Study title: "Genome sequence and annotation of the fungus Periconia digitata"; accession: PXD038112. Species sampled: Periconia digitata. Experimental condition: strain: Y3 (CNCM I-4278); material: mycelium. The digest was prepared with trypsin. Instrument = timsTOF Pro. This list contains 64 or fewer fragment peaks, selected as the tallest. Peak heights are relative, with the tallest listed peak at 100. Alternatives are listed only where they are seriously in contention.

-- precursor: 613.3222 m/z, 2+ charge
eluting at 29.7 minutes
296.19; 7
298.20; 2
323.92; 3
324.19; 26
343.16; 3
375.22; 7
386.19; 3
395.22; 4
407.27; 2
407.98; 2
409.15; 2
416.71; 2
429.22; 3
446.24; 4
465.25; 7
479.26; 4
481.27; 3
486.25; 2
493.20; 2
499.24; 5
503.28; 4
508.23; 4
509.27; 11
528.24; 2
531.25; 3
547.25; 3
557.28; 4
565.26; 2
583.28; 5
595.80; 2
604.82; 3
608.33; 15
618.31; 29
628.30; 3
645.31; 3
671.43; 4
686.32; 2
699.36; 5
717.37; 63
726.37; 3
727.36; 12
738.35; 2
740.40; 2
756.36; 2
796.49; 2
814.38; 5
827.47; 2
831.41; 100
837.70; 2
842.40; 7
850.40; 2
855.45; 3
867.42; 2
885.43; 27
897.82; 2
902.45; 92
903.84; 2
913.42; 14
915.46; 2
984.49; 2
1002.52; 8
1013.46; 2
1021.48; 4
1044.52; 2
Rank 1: [Gln->pyro-Glu]-QLVANVDQVEK [99%]
Modifications: cyclisation to pyroglutamate on the N-terminus | Molecular formula: C53H88N14O19 | Calculated monoisotopic mass: 1224.6350 Da | Precursor mass error: -4.2 ppm | Explained intensity: 72% | Backbone bonds with an ion: 6 of 10 | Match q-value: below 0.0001 | Species: Periconia digitata | Precursor neutral mass: 1224.630 Da
Fragment matches: 831.41 is y7; 902.45 is y8; 717.37 is y6; 618.31 is y5; 885.43 is y8-NH3; 324.19 is b3; 608.33 is b6; 509.27 is b5; 375.22 is y3; 296.19 is a3; 814.38 is y7-NH3; 699.36 is y6-H2O; 503.28 is y4; 395.22 is b4; 343.16 is internal VDQ; 481.27 is a5; 984.49 is y9-NH3; 486.25 is y4-NH3